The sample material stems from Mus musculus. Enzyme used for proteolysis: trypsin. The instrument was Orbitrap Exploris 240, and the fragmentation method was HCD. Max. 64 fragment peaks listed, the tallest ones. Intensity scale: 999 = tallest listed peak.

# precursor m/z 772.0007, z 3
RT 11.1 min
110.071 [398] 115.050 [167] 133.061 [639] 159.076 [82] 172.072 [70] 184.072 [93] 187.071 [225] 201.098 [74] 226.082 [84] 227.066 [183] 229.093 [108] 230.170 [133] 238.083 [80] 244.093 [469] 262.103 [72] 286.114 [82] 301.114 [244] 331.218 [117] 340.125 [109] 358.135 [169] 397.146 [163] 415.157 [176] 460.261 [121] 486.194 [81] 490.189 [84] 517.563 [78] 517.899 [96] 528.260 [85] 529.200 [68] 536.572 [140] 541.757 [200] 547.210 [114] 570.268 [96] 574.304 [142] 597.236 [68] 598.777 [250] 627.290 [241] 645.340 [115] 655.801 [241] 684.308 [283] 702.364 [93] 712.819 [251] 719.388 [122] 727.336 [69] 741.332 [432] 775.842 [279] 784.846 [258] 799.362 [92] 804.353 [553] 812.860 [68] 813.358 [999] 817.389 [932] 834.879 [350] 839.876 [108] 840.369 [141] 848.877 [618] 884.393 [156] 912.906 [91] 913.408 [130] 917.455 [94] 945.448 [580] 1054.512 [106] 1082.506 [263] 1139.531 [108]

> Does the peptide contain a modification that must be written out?
Yes. Modification list: a TMT 6/10/11-plex tag on the N-terminus.

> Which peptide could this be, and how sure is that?
[TMT6plex]-TENAGDQHGGGGGGGSGAAGGGGGEN - 0.99

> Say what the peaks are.
Imm-H (110.071), y1-H2O (115.050), y1 (133.061), int GE-CO (159.076), int GGG (172.072), int GE (187.071), int GGGG (229.093), cleaved tag (230.170), y2-H2O (244.093), y2 (262.103), y3-H2O (301.114), b1 (331.218), y4-H2O (358.135), y5-H2O (415.157), b2 (460.261), y6 (490.189), y7-H2O (529.200), b8^2+ (541.757), y7 (547.210), b9^2+ (570.268), b3 (574.304), b10^2+ (598.777), b11^2+ (627.290), b4 (645.340), b12^2+ (655.801), b13^2+ (684.308), b5 (702.364), b14^2+ (712.819), b15^2+ (741.332), b16-H2O^2+ (775.842), b16^2+ (784.846), b17-H2O^2+ (804.353), b17^2+ (813.358), b6 (817.389), b18-H2O^2+ (839.876), b18-NH3^2+ (840.369), b18^2+ (848.877), b19^2+ (884.393), b20^2+ (912.906), b20^2+ M+1 (913.408), a7 (917.455), b7 (945.448), a8 (1054.512), b8 (1082.506), b9 (1139.531)

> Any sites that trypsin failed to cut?
None were missed.

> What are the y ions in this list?
y1, y2, y6 and y7.

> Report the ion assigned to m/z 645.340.
m/z 645.340 is assigned as b4, that is, the first 4 residues (TENA), charge 1+.